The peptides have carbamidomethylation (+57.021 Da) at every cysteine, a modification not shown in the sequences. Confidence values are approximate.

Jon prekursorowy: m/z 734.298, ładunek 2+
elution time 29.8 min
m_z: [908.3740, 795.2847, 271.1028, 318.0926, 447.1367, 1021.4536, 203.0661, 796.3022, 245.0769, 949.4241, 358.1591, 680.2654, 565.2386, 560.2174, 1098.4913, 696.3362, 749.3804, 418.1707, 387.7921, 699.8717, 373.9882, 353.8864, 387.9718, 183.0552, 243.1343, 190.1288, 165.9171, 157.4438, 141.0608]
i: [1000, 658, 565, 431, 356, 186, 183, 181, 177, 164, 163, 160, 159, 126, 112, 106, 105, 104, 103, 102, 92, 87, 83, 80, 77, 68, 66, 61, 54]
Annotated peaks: 271.1028 y2 +HD, 418.1707 y3 +F, 565.2386 y4 +F, 680.2654 y5 +D, 795.2847 y6 +D, 908.3740 y7 +L, 1021.4536 y8 +L, 203.0661 b2 +SD, 318.0926 b3 +D, 447.1367 b4 +E, 560.2174 b5 +L, 243.1343 int EL, 245.0769 int DE, 358.1591 int DEL
Peptide: SDDELLDDFFHD [confident]
Chemical formula: C64H86N14O26
Theoretical neutral mass: 1466.5838 Da
Explained intensity: 75%
Protein: E3 ubiquitin-protein ligase HUWE1 (HUWE1, Q7Z6Z7)
Position in protein: 2619-2630
Measured neutral mass: 1466.581 Da
Order not fixed by the main ion series: S1-D2, H11-D12

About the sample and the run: The sample material stems from Homo sapiens. Experimental condition: run type: fraction series; strain: Jurkat; material: cell lysate; extract: ubiquitinated peptides (COFRADIC enrichment); method: Q Exactive. Frag. method: HCD.